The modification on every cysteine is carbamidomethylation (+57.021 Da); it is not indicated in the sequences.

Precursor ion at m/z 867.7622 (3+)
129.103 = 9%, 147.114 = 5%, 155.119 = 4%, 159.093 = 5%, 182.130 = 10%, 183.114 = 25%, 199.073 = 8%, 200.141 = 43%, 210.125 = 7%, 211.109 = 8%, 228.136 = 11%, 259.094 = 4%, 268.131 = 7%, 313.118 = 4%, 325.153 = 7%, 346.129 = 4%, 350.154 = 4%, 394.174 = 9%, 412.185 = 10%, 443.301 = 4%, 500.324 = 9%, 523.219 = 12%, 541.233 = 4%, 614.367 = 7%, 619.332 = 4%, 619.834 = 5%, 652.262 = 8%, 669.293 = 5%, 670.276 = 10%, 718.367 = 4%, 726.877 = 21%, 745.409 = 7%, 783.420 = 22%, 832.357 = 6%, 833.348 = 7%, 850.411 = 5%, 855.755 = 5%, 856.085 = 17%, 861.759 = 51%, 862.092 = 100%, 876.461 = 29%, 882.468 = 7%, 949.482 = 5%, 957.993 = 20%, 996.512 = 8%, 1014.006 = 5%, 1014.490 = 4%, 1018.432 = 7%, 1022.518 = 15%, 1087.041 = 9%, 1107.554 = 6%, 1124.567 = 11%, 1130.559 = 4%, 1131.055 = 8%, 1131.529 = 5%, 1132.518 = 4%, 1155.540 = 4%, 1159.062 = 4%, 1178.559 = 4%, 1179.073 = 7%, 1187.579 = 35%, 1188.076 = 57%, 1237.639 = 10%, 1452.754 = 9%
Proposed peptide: QVGGSEEYWLSQIQNHMNGPAKK (confidence 99%)
Modifications: none
Theoretical neutral mass: 2600.2442 Da
Precursor mass error: +7.9 ppm
Taxon: Homo sapiens
Precursor neutral mass: 2600.265 Da
Order not fixed by the main ion series: Q1-V2, S11-Q12, P20-K22
Peak annotations:
129.103 = 9% y1-18, 147.114 = 5% y1, 155.119 = 4% unassigned, 159.093 = 5% Imm-W, 182.130 = 10% unassigned, 183.114 = 25% unassigned, 199.073 = 8% unassigned, 200.141 = 43% a2, 210.125 = 7% b2-18, 211.109 = 8% b2-17, 228.136 = 11% b2, 259.094 = 4% int EE, 268.131 = 7% b3-17, 313.118 = 4% unassigned, 325.153 = 7% b4-17, 346.129 = 4% int SEE, 350.154 = 4% int YW, 394.174 = 9% unassigned, 412.185 = 10% b5-17, 443.301 = 4% y4, 500.324 = 9% y5, 523.219 = 12% unassigned, 541.233 = 4% b6-17, 614.367 = 7% y6, 619.332 = 4% y11(2+), 619.834 = 5% y11(2+) isotope, 652.262 = 8% unassigned, 669.293 = 5% b7-18, 670.276 = 10% b7-17, 718.367 = 4% y13-17(2+), 726.877 = 21% y13(2+), 745.409 = 7% y7, 783.420 = 22% y14(2+), 832.357 = 6% b8-18, 833.348 = 7% unassigned, 850.411 = 5% unassigned, 855.755 = 5% unassigned, 856.085 = 17% unassigned, 861.759 = 51% p-18(3+), 862.092 = 100% p-17(3+), 876.461 = 29% y15(2+), 882.468 = 7% y8, 949.482 = 5% y16-17(2+), 957.993 = 20% y16(2+), 996.512 = 8% y9, 1014.006 = 5% y17-17(2+), 1014.490 = 4% unassigned, 1018.432 = 7% b9-18, 1022.518 = 15% y17(2+), 1087.041 = 9% y18(2+), 1107.554 = 6% y10-17, 1124.567 = 11% y10, 1130.559 = 4% y19(2+), 1131.055 = 8% y19(2+) isotope, 1131.529 = 5% b10-18, 1132.518 = 4% unassigned, 1155.540 = 4% unassigned, 1159.062 = 4% y20(2+), 1178.559 = 4% unassigned, 1179.073 = 7% y21-17(2+), 1187.579 = 35% y21(2+), 1188.076 = 57% y21(2+) isotope, 1237.639 = 10% unassigned, 1452.754 = 9% y13

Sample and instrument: Organism: Homo sapiens. The protease here was trypsin. Peptides were fragmented with HCD.